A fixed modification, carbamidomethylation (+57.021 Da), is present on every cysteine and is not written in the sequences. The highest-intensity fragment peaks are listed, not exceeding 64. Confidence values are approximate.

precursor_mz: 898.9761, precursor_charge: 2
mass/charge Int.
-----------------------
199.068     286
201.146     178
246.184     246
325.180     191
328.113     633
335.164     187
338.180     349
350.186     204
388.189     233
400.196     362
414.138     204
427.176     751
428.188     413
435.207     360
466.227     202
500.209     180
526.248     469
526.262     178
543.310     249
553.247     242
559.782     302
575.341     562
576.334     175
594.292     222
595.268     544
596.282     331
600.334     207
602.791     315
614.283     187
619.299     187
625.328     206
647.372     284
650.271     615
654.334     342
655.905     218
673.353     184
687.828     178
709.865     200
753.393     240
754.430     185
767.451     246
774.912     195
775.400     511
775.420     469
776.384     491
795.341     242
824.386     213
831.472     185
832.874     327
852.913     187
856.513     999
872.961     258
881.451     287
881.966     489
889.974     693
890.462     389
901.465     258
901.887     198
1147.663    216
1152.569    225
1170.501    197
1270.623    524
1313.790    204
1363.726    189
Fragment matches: y2 246.184; a3 335.164; y5 575.341; b11-H2O++ 602.791; b6 650.271; b13-H2O++ 709.865; y14++ 774.912; b14++ 776.384; b7-H2O 795.341; y8 856.513; p-H2O++ 889.974; p-NH3++ 890.462; y10 1147.663; y12 1363.726
Candidate: TFNATDYKPIATIDVK - 0.90
Modified residues: none | Intensity explained: 28% | Bonds covered: 6 of 15 | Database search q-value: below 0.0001 | Source protein: DDB1- and CUL4-associated factor 1 (DCAF1, Q9Y4B6) | Organism: Homo sapiens | Observed mass: 1795.938 Da

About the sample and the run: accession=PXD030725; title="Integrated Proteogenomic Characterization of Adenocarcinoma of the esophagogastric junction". The sample was taken from Homo sapiens. The sample: material: esophagogastric junction tissue. Proteins were cut into peptides with trypsin. The spectra were recorded on autoflex.